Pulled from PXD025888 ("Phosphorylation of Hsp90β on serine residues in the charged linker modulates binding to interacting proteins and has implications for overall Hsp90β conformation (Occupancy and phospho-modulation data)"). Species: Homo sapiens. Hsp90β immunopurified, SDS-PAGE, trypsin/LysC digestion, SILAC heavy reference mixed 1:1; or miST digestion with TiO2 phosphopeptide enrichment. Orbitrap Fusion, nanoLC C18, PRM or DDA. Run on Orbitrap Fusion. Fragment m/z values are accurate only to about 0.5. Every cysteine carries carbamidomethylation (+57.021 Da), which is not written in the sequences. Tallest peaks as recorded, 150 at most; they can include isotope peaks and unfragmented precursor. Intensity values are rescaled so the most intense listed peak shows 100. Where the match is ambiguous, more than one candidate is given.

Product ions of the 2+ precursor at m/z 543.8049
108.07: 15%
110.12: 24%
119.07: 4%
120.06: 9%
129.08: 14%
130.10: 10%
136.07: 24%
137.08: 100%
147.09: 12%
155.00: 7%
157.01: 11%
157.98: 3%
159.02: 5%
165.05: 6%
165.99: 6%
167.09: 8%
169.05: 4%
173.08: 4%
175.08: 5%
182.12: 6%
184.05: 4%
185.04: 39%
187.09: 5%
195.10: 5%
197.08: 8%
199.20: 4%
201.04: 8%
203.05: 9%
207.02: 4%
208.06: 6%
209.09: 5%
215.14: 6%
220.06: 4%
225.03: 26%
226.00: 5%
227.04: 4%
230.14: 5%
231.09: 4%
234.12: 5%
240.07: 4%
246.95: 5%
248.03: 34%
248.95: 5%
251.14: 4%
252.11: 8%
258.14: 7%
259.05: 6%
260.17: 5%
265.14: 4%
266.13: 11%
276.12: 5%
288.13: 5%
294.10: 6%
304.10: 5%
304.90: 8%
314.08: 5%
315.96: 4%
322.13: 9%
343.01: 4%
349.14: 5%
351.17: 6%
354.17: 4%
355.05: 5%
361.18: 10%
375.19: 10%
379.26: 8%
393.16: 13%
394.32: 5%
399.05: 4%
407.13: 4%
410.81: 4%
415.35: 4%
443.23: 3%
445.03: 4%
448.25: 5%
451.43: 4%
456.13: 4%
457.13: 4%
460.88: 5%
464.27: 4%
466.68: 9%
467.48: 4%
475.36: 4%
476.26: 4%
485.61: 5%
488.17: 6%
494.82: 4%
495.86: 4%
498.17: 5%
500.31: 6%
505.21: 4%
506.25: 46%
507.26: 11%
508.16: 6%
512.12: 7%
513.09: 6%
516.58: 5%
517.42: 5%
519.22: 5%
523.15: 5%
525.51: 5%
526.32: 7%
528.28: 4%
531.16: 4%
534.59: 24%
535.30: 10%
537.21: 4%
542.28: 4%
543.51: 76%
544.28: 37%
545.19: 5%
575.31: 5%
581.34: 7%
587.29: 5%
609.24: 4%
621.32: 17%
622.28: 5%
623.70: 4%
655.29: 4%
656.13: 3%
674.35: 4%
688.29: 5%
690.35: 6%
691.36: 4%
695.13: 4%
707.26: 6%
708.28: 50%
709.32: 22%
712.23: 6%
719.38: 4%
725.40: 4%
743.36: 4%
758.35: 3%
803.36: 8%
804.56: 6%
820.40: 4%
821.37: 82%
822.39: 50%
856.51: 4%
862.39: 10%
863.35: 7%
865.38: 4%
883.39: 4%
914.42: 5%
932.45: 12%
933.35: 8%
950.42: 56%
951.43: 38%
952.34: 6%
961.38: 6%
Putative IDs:
1. K(+8)ELSDIAHR(+10) [0.99]
Modified residues: a heavy SILAC label on K1 and a heavy SILAC label on R9
Chemical formula: C33[13C]12H77N9[15N]6O15
Monoisotopic mass: 1085.5948 Da
Matched peaks: 185.04 y1, 322.13 y2, 393.16 y3, 506.25 y4, 621.32 y5, 708.28 y6, 821.37 y7, 950.42 y8, 266.13 b2, 379.26 b3, 581.34 b5, 167.09 y1-H2O, 375.19 y3-H2O, 803.36 y7-H2O, 932.45 y8-H2O, 466.68 y8-H2O++, 248.03 b2-H2O, 361.18 b3-H2O, 448.25 b4-H2O, 351.17 a3, 534.59 p-H2O++, 110.12 immonium H, 507.26 y4 M+1, 622.28 y5 M+1, 709.32 y6 M+1, 822.39 y7 M+1, 951.43 y8 M+1